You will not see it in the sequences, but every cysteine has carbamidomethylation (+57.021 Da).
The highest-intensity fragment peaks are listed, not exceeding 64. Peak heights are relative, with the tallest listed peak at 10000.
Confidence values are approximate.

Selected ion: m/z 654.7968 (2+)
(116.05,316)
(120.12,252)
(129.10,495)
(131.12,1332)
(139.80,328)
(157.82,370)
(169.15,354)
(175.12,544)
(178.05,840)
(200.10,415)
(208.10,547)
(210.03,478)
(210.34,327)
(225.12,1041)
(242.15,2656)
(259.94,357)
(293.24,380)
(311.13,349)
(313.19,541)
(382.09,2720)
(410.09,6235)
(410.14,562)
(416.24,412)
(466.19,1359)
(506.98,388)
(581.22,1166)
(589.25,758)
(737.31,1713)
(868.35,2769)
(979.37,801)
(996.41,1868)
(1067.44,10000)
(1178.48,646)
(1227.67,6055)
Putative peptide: LQAQMK[Formyl]DCMR
Probability correct: 0.90
PTMs: formylation on K6
Formula: C51H89N17O17S3
Theoretical neutral mass: 1307.5784 Da
Precursor mass error: +0.5 ppm
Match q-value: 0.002
Source protein: Myosin-9 (MYH9, P35579)
Location: 1643-1652
Taxon: Homo sapiens
Stretches of unproven order: L1-Q2, C8-M9
Ion assignments: 175.12 [y1] | 200.10 [QA internal] | 225.12 [b2-NH3] | 242.15 [b2] | 313.19 [b3] | 466.19 [y3] | 581.22 [y4] | 589.25 [y9-H2O²⁺] | 737.31 [y5] | 868.35 [y6] | 979.37 [y7-NH3] | 996.41 [y7] | 1067.44 [y8] | 1178.48 [y9-NH3]

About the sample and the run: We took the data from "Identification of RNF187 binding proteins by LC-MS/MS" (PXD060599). Biological source: Homo sapiens. Conditions of this sample: strain: human spermatogonial stem cell line; material: cell lysate immunoprecipitate; treatment: Flag-RNF187 bait (anti-Flag IP); genotype: overexpression of Flag-RNF187; medium: DMEM/F-12 with 10% FBS; extract: anti-Flag immunoprecipitation, in-gel tryptic digest. Enzyme: trypsin. Acquisition was done on Orbitrap Fusion Lumos. The peak lists were processed by MaxQuant, which moves fragments of known charge to their 1+ m/z.